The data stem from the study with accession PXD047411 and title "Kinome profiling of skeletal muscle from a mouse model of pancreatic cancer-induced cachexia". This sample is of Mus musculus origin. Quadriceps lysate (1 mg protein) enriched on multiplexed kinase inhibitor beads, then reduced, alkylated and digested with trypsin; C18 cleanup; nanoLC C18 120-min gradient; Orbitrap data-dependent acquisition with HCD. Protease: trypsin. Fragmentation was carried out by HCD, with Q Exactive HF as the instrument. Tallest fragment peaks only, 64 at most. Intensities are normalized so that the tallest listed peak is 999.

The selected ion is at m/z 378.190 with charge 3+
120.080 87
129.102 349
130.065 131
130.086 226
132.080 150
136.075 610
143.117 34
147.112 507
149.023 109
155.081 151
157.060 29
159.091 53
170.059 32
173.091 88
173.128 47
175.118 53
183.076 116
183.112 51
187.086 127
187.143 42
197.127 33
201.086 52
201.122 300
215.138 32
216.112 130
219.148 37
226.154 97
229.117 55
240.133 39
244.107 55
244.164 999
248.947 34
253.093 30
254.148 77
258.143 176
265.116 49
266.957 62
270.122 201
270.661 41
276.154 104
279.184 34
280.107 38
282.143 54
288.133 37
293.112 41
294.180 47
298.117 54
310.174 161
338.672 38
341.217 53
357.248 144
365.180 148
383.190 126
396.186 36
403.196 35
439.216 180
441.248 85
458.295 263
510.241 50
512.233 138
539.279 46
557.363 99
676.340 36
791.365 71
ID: IDIDHTQYK (confidence 0.99)
Modifications: none | Cleavages seen: 7 of 8 | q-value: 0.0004 | Neutral mass: 1131.548 Da | Peptide ends: one end was not made by the enzyme | Order not shown by the fragments: T6-Q7
Explained peaks:
mz,ion
147.112,y1
310.174,y2
539.279,y4
676.340,y5
338.672,y5++
791.365,y6
396.186,y6++
510.241,y8++
229.117,b2
129.102,y1-H2O
130.086,y1-NH3
439.216,b4-H2O
403.196,b7-H2O++
201.122,a2
136.075,imm. Y